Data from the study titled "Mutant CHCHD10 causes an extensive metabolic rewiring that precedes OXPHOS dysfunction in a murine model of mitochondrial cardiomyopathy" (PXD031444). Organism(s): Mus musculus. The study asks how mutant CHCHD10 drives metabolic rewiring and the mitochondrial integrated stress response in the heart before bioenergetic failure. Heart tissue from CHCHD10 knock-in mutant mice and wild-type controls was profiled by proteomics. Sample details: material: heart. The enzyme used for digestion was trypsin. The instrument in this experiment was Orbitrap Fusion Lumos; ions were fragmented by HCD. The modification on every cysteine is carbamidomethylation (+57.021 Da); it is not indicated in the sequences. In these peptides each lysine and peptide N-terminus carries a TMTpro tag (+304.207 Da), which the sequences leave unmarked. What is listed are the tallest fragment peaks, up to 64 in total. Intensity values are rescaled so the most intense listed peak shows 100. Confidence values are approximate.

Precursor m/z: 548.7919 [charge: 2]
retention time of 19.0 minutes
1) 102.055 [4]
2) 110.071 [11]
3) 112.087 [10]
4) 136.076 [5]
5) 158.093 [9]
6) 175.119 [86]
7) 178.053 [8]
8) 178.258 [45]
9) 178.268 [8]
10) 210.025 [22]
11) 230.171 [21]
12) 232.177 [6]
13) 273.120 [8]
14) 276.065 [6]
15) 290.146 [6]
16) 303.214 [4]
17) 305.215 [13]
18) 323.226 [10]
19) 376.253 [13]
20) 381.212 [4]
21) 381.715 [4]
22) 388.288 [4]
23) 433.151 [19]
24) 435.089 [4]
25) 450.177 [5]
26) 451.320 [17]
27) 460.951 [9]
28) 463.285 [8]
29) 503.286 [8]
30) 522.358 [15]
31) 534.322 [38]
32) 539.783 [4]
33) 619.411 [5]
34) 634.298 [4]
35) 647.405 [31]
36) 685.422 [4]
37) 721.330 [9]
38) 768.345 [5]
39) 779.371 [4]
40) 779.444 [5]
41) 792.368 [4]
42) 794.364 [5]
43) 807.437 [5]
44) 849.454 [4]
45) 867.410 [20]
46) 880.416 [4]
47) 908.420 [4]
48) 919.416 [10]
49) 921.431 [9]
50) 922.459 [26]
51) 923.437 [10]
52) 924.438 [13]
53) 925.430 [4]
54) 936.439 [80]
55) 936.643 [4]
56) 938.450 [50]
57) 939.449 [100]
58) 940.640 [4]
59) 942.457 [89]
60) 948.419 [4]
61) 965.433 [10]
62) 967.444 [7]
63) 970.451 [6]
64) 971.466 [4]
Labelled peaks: 175.12 is y1 +R; 290.15 is y2 +D; 450.18 is y3 +C; 634.30 is y5 +AL; 721.33 is y6 +S; 376.25 is b1 +A; 463.29 is b2 +S; 534.32 is b3 +A; 647.41 is b4 +L; 807.44 is b5 +C; 922.46 is b6 +D; 158.09 is y1-NH3; 273.12 is y2-NH3; 433.15 is y3-NH3; 619.41 is a4; 779.44 is a5; 539.78 is prec-H2O++; 112.09 is imm R-NH3; 305.22 is cleaved tag
Match: ASALCDR - very strong
Modified residues: only the fixed ones | Theoretical neutral mass: 1095.5667 Da | Precursor error: +2.3 ppm | Share of listed intensity explained: 31% | Bond coverage: 6 of 6 | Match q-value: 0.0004